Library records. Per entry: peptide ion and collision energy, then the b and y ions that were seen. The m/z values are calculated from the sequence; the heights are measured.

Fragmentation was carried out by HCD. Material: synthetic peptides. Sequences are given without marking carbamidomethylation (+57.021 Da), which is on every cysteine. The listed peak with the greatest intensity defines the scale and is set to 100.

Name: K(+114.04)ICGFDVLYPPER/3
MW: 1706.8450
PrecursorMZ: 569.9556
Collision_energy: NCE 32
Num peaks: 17
175.119 9 y1
249.637 22 y4(2+)
331.169 3 y5(2+)
356.229 5 b2
401.214 19 y3
418.192 4 b6(2+)
467.726 2 b7(2+)
498.267 100 y4
516.260 4 b3
573.281 3 b4
661.330 57 y5
720.350 5 b5
774.414 19 y6
835.377 28 b6
873.483 2 y7
934.445 30 b7
1047.529 13 b8

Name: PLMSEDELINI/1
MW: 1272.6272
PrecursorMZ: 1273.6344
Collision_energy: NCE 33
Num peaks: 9
211.144 82 b2
246.145 7 y2
342.185 42 b3
429.217 27 b4
558.259 37 b5
673.286 90 b6
802.329 100 b7
915.413 60 b8
1028.497 12 b9

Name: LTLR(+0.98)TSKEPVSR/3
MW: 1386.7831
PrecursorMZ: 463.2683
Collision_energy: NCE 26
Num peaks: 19
175.119 2 y1
215.139 28 b2
229.640 18 y4(2+)
262.151 6 y2
358.208 2 y6(2+)
361.219 4 y3
401.725 3 y7(2+)
452.248 26 y8(2+)
458.272 44 y4
465.766 2 b8(2+)
530.791 21 y9(2+)
587.333 100 y10(2+)
607.343 3 b11(2+)
637.857 90 y11(2+)
673.388 1 b6
715.410 3 y6
802.442 4 y7
903.489 14 y8
930.525 1 b8

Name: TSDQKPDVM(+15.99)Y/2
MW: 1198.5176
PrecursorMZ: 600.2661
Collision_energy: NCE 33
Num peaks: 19
182.081 58 y1
189.087 99 b2
304.114 24 b3
329.117 75 y2
386.677 9 b7(2+)
428.185 15 y3
432.173 35 b4
436.211 8 b8(2+)
509.729 4 b9(2+)
560.267 15 b5
640.265 100 y5
657.320 3 b6
768.360 38 y6
772.347 36 b7
871.416 86 b8
896.418 13 y7
1011.445 43 y8
1018.451 13 b9
1098.477 12 y9

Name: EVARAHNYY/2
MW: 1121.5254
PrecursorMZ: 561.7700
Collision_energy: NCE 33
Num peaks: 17
182.081 3 y1
229.118 4 b2
332.680 17 b6(2+)
345.145 13 y2
389.701 100 b7(2+)
447.714 2 y7(2+)
456.257 4 b4
459.187 2 y3
471.233 43 b8(2+)
497.249 3 y8(2+)
527.294 5 b5
596.246 2 y4
664.353 36 b6
778.395 27 b7
823.385 3 y6
894.422 16 y7
941.459 2 b8

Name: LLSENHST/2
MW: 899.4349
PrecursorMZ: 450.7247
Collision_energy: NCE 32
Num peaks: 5
227.175 20 b2
344.156 25 y3
458.199 13 y4
674.274 100 y6
787.358 19 y7

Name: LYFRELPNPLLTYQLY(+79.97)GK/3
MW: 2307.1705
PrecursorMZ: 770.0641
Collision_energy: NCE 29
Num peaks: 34
147.113 2 y1
204.134 18 y2
277.155 8 b2
355.187 1 b5(2+)
411.729 5 b6(2+)
426.189 5 y6(2+)
447.164 43 y3
460.255 12 b7(2+)
476.712 5 y7(2+)
517.277 65 b8(2+)
533.254 6 y8(2+)
560.248 35 y4
565.803 91 b9(2+)
580.324 2 b4
622.345 43 b10(2+)
638.323 42 y10(2+)
678.887 13 b11(2+)
688.307 16 y5
709.367 7 b5
729.411 15 b12(2+)
743.871 6 y12(2+)
822.451 41 b6
851.370 48 y6
919.504 2 b7
931.514 2 b15(2+)
952.418 85 y7
1016.519 9 y16(2+)
1033.547 100 b8
1065.502 62 y8
1098.050 2 y17(2+)
1178.586 4 y9
1243.683 11 b10
1275.638 7 y10
1356.767 3 b11

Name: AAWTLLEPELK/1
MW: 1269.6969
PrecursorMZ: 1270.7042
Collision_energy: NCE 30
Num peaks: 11
260.197 13 y2
329.161 5 b3
430.208 11 b4
486.292 100 y4
543.293 18 b5
615.335 15 y5
656.377 12 b6
728.419 12 y6
785.419 12 b7
841.503 5 y7
942.551 5 y8